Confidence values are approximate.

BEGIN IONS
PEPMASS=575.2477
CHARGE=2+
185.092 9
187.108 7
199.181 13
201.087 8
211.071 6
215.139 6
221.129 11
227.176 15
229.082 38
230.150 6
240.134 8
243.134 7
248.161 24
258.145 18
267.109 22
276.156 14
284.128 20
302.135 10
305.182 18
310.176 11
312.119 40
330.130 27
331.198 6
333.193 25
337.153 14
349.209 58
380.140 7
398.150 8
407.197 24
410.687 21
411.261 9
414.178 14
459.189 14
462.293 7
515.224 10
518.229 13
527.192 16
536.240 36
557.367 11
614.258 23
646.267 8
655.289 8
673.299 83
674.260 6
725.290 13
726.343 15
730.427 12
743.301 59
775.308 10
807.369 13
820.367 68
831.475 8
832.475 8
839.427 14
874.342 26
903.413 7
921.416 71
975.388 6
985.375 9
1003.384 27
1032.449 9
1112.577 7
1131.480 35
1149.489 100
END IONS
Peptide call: [Formyl]-AETFHEMEK (90%)
Modified residues: formylation on the N-terminus; Elemental formula: C49H72N12O18S; Monoisotopic mass: 1148.4808 Da; Explained intensity: 68%; Backbone bonds with an ion: 7 of 8; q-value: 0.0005; Protein's organism: Saccharomyces cerevisiae; Precursor neutral mass: 1148.481 Da; Stretches of unproven order: A1-E2
Fragment annotation: 276.156 is y2; 407.197 is y3; 536.240 is y4; 673.299 is y5; 337.153 is y5^2; 820.367 is y6; 410.687 is y6^2; 921.416 is y7; 229.082 is b2; 330.130 is b3; 614.258 is b5; 743.301 is b6; 874.342 is b7; 1003.384 is b8; 258.145 is y2-18; 518.229 is y4-18; 655.289 is y5-18; 903.413 is y7-18; 1032.449 is y8-18; 211.071 is b2-18; 312.119 is b3-18; 459.189 is b4-18; 725.290 is b6-18; 985.375 is b8-18; 201.087 is a2; 302.135 is a3; 975.388 is a8; 1149.489 is p; 267.109 is HE internal; 380.140 is HEM-18 internal; 398.150 is HEM internal; 414.178 is FHE internal; 515.224 is ETFH internal; 527.192 is HEME internal

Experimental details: The sample derives from Saccharomyces cerevisiae. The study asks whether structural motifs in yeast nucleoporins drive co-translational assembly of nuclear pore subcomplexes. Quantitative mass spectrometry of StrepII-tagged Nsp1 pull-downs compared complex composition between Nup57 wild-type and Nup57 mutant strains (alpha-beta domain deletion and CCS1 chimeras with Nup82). Recorded for this sample: material: affinity pull-down eluate. Proteins were subjected to digestion with trypsin. Note that the instrument was Orbitrap Fusion Lumos. Fragment peaks have been charge-reduced to 1+ wherever their charge could be determined.